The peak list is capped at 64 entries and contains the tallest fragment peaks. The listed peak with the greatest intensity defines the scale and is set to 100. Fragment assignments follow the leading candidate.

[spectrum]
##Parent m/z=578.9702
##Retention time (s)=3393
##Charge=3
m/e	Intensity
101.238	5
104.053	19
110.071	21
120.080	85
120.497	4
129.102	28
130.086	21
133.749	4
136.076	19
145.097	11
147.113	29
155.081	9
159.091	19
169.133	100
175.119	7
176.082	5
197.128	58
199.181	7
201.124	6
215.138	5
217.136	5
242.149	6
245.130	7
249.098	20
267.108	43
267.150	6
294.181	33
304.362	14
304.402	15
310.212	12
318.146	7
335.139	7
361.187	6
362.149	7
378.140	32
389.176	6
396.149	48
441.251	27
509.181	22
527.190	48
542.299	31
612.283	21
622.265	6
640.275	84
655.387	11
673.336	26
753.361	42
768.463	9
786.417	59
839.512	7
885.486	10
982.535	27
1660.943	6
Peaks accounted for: 147.113 [y1], 294.181 [y2], 441.251 [y3], 542.299 [y4], 673.336 [y5], 786.417 [y6], 885.486 [y7], 982.535 [y8], 267.108 [b2], 396.149 [b3], 527.190 [b4], 640.275 [b5], 753.361 [b6], 129.102 [y1-H2O], 130.086 [y1-NH3], 249.098 [b2-H2O], 378.140 [b3-H2O], 509.181 [b4-H2O], 622.265 [b5-H2O], 612.283 [a5], 169.133 [int. PV-CO], 197.128 [int. PV], 217.136 [int. ML-CO], 245.130 [int. ML], 310.212 [int. IPV], 104.053 [imm. M], 110.071 [imm. H], 120.080 [imm. F]
Suggested sequence: EHEMLIPVLMTFFK
Confidence in the match: 99%
Next best: -
PTMs: none
Molecular formula: C82H127N17O20S2
Theoretical neutral mass: 1733.8885 Da
Mass error: +0.2 ppm
Intensity explained: 82%
Cleavages seen: 12 of 13
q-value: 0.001
Source protein: GRIP domain-containing protein (PCOR1329_LOCUS2634, A0ABN9PJP8)
Location: 528-541
Precursor neutral mass: 1733.889 Da

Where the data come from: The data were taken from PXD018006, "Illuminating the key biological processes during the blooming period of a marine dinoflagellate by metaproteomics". Species of origin: Prorocentrum donghaiense. Sample conditions: material: cells (field phytoplankton); setting: coastal sea, dinoflagellate bloom area; extract: tryptic peptides, high-pH reversed-phase fraction. Digested with trypsin. Data were collected with HCD fragmentation on Q Exactive HF.